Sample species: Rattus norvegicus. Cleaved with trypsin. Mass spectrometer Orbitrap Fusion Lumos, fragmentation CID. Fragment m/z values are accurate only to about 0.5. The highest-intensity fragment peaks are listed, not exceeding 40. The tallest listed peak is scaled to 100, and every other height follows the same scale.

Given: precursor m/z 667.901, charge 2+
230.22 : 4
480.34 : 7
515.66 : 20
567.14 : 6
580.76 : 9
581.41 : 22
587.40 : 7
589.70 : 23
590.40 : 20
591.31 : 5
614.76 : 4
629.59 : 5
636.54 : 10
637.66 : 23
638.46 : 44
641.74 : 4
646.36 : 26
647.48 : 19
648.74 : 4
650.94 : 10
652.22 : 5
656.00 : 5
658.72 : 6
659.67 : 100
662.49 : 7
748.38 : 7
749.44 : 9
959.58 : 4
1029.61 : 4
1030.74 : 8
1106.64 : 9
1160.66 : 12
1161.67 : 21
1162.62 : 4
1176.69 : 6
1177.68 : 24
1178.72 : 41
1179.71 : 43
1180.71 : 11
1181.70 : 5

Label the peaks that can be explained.
b6^2+ at 515.66, b7^2+ at 580.76, b1 at 587.40, y5 at 590.40, y5 M+1 at 591.31, y7 at 748.38, b6 at 1029.61, b7 at 1160.66

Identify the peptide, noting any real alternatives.
(tmt)-K(tmt)GTVNAMR
Confidence: high

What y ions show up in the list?
y5 and y7.

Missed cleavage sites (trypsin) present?
1, after K1.